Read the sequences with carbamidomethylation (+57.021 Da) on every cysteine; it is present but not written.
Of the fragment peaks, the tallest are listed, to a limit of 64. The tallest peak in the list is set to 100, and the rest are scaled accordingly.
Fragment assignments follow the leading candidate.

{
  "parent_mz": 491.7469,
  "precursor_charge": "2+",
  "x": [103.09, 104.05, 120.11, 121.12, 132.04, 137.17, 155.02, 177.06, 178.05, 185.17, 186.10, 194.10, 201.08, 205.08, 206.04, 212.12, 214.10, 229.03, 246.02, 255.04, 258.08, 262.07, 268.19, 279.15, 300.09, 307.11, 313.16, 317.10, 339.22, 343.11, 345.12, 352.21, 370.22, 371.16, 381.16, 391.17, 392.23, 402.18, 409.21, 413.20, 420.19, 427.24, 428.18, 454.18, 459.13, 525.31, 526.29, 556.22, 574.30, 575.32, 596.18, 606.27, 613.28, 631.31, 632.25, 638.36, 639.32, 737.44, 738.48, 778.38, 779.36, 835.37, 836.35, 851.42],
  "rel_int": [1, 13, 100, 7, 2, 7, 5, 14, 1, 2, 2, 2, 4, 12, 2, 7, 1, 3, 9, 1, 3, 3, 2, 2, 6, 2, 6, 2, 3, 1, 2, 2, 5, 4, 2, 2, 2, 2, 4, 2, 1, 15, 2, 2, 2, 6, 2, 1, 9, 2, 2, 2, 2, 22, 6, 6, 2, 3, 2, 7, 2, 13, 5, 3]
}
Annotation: 155.02 = y1 +K(+8.01), 212.12 = y2 +G, 313.16 = y3 +T, 370.22 = y4 +G, 427.24 = y5 +G, 574.30 = y6 +F, 631.31 = y7 +G, 778.38 = y8 +F, 835.37 = y9 +G, 205.08 = b2 +FG, 137.17 = y1-H2O, 194.10 = y2-H2O, 177.06 = a2, 381.16 = a4, 428.18 = y5+i, 575.32 = y6+i, 632.25 = y7+i, 779.36 = y8+i, 836.35 = y9+i
ID: FGFGFGGTGK(+8.01)
Chance of being right: 0.99
PTMs: a heavy SILAC label on K10
Calculated monoisotopic mass: 981.4800 Da
Mass error: -0.7 ppm
Bond coverage: 9 of 9
Protein: ATP-dependent RNA helicase DDX1 (DDX1, Q92499)
Taxon: Homo sapiens
Observed mass: 981.479 Da

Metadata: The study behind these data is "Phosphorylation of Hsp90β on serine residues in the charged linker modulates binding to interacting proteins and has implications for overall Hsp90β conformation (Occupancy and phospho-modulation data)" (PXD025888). The biological material was derived from Homo sapiens. For these measurements the instrument was Orbitrap Fusion. Fragments were measured at unit resolution, so match them within 0.5 m/z.